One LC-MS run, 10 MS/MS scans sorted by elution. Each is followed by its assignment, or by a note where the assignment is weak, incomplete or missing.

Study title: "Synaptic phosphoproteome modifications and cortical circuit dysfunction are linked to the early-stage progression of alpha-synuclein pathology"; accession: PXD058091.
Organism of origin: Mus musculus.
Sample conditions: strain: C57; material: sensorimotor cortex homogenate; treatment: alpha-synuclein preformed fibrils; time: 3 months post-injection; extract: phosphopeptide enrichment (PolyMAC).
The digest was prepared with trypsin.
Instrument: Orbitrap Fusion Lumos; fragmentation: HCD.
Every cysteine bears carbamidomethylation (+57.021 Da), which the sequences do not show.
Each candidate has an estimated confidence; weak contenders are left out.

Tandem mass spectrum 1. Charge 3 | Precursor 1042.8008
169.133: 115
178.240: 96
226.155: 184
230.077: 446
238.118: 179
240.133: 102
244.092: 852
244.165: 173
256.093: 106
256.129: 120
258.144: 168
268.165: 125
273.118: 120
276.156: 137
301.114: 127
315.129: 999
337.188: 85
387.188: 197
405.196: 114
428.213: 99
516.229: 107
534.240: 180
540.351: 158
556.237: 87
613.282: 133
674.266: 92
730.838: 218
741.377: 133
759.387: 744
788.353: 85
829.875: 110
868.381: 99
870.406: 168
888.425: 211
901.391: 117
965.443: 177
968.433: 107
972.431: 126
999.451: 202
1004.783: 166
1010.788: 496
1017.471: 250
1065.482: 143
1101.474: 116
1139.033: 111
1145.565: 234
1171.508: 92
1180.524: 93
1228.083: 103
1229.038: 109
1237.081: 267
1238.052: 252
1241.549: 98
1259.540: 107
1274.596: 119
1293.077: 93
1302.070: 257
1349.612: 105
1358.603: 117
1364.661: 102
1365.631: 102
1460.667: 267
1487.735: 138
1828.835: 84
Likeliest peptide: GGDAPSAPVAADDS[+79.9663]SKN[+0.9840]GCQLEGPHSPAKPK (confidence 50%); alternatively GGDAPSAPVAADDSSKNGCQLEGPHS[+79.9663]PAKPK via the M+1 peak (confidence 5%); alternatively none of these (confidence 45%)
Annotated peaks under the best match:
y2: 244.165
y5: 540.351
y29+++: 1004.783
b3: 230.077
b4: 301.114
b7: 556.237
y2-H2O: 226.155
y14-H2O: 1487.735
y22-H3PO4++: 1139.033
y23-NH3++: 1229.038
y24-H3PO4++: 1237.081
y27-H3PO4++: 1364.661
a4: 273.118

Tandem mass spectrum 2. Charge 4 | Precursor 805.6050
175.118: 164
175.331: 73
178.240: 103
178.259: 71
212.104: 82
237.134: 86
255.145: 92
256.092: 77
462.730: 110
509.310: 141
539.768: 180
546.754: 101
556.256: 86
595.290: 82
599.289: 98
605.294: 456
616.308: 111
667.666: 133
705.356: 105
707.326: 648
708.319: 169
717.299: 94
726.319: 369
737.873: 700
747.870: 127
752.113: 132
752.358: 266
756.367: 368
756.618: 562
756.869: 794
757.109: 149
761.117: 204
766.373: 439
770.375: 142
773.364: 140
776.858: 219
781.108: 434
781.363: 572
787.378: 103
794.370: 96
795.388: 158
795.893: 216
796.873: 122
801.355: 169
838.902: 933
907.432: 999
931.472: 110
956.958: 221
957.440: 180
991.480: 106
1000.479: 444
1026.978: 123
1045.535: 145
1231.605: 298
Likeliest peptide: GS[+79.9663]ESGRST[+79.9663]PSLSVHSDSRPPSSTYQQAPR via the M+1 peak (confidence 20%); alternatively GSES[+79.9663]GRST[+79.9663]PSLSVHSDSRPPSSTYQQAPR via the M+1 peak (confidence 20%); alternatively GSESGRS[+79.9663]T[+79.9663]PSLSVHSDSRPPSSTYQQAPR via the M+1 peak (confidence 15%); alternatively GSESGRST[+79.9663]PS[+79.9663]LSVHSDSRPPSSTYQQAPR via the M+1 peak (confidence 5%); alternatively none of these (confidence 40%)
Same sequence; the site is what is uncertain.
Annotated peaks under the best match:
y1: 175.118
y11: 1231.605
y11++: 616.308
y13++: 737.873
y14++: 795.388
y15++: 838.902
y16++: 907.432
y16+++: 605.294
y17++: 956.958
y18++: 1000.479
y21+++: 766.373
y2-NH3: 255.145
y18-H2O++: 991.480
b3-H3PO4: 256.092
b6-H3PO4: 556.256
y14++ M+1: 795.893

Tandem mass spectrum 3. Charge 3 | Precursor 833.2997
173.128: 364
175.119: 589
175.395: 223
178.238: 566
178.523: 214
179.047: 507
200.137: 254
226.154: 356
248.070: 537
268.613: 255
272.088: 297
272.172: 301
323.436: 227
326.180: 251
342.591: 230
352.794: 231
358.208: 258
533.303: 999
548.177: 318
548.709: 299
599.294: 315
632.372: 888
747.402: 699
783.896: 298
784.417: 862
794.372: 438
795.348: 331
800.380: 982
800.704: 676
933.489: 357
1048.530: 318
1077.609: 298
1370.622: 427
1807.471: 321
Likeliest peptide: SCDNAS[+79.9663]AKS[+79.9663]S[+79.9663]DSDVSDVSAISR (confidence 30%); alternatively SCDNAS[+79.9663]AKS[+79.9663]SDS[+79.9663]DVSDVSAISR (confidence 20%); alternatively SCDNAS[+79.9663]AKSS[+79.9663]DS[+79.9663]DVSDVSAISR (confidence 20%); alternatively SCDNASAKS[+79.9663]S[+79.9663]DS[+79.9663]DVSDVSAISR (confidence 15%); alternatively none of these (confidence 15%)
Same sequence; the site is what is uncertain.
Annotated peaks under the best match:
y1: 175.119
y5: 533.303
y6: 632.372
y7: 747.402
y10: 1048.530
b2: 248.070
b5: 548.177
y3-NH3: 358.208

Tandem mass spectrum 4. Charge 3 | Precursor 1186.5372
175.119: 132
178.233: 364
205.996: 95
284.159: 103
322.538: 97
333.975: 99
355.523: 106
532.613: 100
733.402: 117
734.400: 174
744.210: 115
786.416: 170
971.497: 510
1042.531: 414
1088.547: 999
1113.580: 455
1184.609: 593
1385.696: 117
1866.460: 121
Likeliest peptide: unidentified

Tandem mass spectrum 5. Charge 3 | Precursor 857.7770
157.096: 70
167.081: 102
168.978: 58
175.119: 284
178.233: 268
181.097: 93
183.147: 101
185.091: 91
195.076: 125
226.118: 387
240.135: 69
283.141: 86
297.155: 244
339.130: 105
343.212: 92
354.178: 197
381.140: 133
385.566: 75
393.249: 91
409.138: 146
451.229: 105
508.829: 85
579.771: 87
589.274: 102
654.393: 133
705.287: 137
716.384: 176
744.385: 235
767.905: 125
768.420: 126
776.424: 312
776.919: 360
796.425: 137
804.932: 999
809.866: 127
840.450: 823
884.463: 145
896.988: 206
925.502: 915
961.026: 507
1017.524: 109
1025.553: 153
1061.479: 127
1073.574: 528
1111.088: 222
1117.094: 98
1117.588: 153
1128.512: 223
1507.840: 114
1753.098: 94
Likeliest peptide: LHRY[+79.9663]GAITFGNVQKSIPASFGAR via the M+1 peak (confidence 50%); alternatively none of these (confidence 50%)
Annotated peaks:
y1: 175.119
y14++: 716.384
y16++: 840.450
y17++: 896.988
y19++: 961.026
b18++: 1017.524

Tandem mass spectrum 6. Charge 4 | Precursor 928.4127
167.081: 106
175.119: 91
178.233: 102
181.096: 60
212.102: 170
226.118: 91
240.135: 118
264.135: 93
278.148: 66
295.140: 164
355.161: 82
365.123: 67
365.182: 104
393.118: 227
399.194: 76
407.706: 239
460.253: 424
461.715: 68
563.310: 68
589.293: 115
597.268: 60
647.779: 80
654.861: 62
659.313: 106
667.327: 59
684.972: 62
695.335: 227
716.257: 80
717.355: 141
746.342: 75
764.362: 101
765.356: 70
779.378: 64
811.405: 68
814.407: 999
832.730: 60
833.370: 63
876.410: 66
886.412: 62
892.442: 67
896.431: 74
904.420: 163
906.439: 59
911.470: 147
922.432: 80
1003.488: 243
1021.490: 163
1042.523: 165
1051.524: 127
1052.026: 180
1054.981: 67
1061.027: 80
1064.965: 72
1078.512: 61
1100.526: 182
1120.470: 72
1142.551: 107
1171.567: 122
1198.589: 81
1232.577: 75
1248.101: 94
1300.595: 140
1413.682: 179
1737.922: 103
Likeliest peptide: EKS[+79.9663]PPDQSAVPNT[+79.9663]PPST[+79.9663]PVKLEEDLPQEPTSR (confidence 50%); alternatively EKS[+79.9663]PPDQSAVPNT[+79.9663]PPS[+79.9663]TPVKLEEDLPQEPTSR (confidence 25%); alternatively EKSPPDQS[+79.9663]AVPNT[+79.9663]PPST[+79.9663]PVKLEEDLPQEPTSR (confidence 10%); alternatively EKS[+79.9663]PPDQSAVPNTPPS[+79.9663]T[+79.9663]PVKLEEDLPQEPTSR (confidence 5%)
Same sequence; the site is what is uncertain.
Annotated peaks under the best match:
y1: 175.119
y4: 460.253
y5: 589.293
y6: 717.355
y7: 814.407
y7++: 407.706
y9: 1042.523
y10: 1171.567
y11: 1300.595
y12: 1413.682
y15: 1737.922
y17++: 1003.488
y19++: 1100.526
y7-NH3++: 399.194
y19-H3PO4++: 1051.524
b2-H2O: 240.135
b6-H2O: 716.257
b7-H3PO4: 764.362
b9-H3PO4: 922.432
b9-H3PO4++: 461.715
b10-H3PO4: 1021.490
b12-H3PO4: 1232.577
int(PN): 212.102
int(PQ): 226.118
int(PQE): 355.161
int(PNT[+79.9663]): 393.118
y19-H3PO4++ M+1: 1052.026

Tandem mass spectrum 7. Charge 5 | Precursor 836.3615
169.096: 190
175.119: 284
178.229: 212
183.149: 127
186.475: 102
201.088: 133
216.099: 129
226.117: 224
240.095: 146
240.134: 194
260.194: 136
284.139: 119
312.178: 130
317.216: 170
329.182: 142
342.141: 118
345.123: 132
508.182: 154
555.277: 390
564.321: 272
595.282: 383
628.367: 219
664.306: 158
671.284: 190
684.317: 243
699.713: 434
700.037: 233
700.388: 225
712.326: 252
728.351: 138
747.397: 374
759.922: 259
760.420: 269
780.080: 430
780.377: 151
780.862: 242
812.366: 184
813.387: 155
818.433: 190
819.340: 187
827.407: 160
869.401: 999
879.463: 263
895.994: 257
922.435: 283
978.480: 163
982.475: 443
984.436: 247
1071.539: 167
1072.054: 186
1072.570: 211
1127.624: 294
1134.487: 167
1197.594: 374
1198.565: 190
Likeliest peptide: S[+79.9663]ASQDRLEDVTTHHPWPCSTS[+79.9663]QDALSQLGQEGWHR via the M+1 peak (confidence 15%); alternatively S[+79.9663]ASQDRLEDVTTHHPWPCS[+79.9663]TSQDALSQLGQEGWHR via the M+1 peak (confidence 15%); alternatively S[+79.9663]ASQDRLEDVT[+79.9663]THHPWPCSTSQDALSQLGQEGWHR via the M+1 peak (confidence 10%); alternatively S[+79.9663]ASQDRLEDVTTHHPWPCST[+79.9663]SQDALSQLGQEGWHR via the M+1 peak (confidence 10%); alternatively none of these (confidence 50%)
Same sequence; the site is what is uncertain.
Annotated peaks under the best match:
y1: 175.119
y2: 312.178
y4: 555.277
y5: 684.317
y6: 812.366
y7: 869.401
y8: 982.475
y10: 1197.594
b9-H3PO4: 984.436
b14-H3PO4++: 780.377
int(LSQ): 329.182
int(PCS): 345.123

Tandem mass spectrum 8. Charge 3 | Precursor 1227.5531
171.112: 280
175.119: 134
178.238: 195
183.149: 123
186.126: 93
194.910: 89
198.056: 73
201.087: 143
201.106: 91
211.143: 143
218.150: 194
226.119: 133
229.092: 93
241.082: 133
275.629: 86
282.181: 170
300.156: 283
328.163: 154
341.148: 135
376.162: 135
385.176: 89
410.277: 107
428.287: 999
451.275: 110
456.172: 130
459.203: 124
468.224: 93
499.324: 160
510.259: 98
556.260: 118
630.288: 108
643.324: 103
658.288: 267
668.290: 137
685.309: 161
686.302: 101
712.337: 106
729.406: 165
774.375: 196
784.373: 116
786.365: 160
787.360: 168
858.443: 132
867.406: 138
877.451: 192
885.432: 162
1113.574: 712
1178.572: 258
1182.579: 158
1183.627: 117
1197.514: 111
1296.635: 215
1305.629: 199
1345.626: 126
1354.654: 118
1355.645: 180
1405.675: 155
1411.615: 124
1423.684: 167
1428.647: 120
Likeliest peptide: VAEFNNVT[+79.9663]PLSEEEVTSVKDMS[+79.9663]PSAETEAPLAK via the M+1 peak (confidence 35%); alternatively VAEFNNVTPLSEEEVTS[+79.9663]VKDMS[+79.9663]PSAETEAPLAK via the M+1 peak (confidence 25%); alternatively VAEFNNVTPLS[+79.9663]EEEVTSVKDMS[+79.9663]PSAETEAPLAK via the M+1 peak (confidence 15%); alternatively VAEFNNVTPLSEEEVT[+79.9663]SVKDMS[+79.9663]PSAETEAPLAK via the M+1 peak (confidence 10%)
Same sequence; the site is what is uncertain.
Annotated peaks under the best match:
y2: 218.150
y4: 428.287
y5: 499.324
y7: 729.406
y8: 858.443
y11: 1113.574
y13: 1411.615
b2: 171.112
b3: 300.156
b7: 774.375
y4-H2O: 410.277
y12-H3PO4: 1182.579
y14-H3PO4: 1428.647
b6-NH3: 658.288
int(APL): 282.181
int(NNV): 328.163
int(FNN): 376.162
int(PLSEE): 556.260

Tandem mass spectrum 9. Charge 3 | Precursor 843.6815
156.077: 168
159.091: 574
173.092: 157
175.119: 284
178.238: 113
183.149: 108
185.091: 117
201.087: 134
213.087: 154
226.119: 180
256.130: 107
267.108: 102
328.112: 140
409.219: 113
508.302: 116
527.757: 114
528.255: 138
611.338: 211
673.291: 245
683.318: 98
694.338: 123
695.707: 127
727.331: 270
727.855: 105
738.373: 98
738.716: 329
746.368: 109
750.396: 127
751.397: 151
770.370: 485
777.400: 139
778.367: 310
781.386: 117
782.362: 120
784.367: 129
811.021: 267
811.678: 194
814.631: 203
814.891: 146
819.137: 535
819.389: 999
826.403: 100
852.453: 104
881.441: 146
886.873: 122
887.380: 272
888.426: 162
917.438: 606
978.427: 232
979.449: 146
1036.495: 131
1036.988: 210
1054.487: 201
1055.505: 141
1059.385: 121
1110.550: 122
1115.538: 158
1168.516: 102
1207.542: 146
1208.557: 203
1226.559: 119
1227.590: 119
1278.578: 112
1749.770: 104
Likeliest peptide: GLQGRS[+79.9663]MS[+79.9663]VPDDAHFSMMVFR via the M+1 peak (confidence 90%)
Annotated peaks:
y1: 175.119
y6: 770.370
y7: 917.438
y8: 1054.487
y8++: 527.757
y8-H2O: 1036.495
b9-H3PO4: 978.427
b9-NH3: 1059.385
y8++ M+1: 528.255

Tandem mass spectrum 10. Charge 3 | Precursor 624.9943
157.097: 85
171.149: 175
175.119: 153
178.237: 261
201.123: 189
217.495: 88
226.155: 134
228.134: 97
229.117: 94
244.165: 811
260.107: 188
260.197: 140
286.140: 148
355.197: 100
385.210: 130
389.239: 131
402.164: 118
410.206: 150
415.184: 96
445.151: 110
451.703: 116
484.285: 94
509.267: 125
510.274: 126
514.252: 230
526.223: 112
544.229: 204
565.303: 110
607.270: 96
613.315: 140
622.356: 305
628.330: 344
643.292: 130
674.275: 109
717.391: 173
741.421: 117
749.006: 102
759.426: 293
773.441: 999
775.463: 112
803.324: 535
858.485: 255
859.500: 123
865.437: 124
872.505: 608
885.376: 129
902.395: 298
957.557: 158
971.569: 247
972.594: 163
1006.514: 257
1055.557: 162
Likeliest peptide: MQVN[+0.9840]AEEVVVGDLVEIK (confidence 95%)
Annotated peaks:
y2: 260.197
y3: 389.239
y7: 773.441
y8: 872.505
y9: 971.569
b2: 260.107
b6: 674.275
b7: 803.324
b8: 902.395
b8-NH3: 885.376
int(VN[+0.9840]A): 286.140
int(VGDL): 385.210
int(VN[+0.9840]AE): 415.184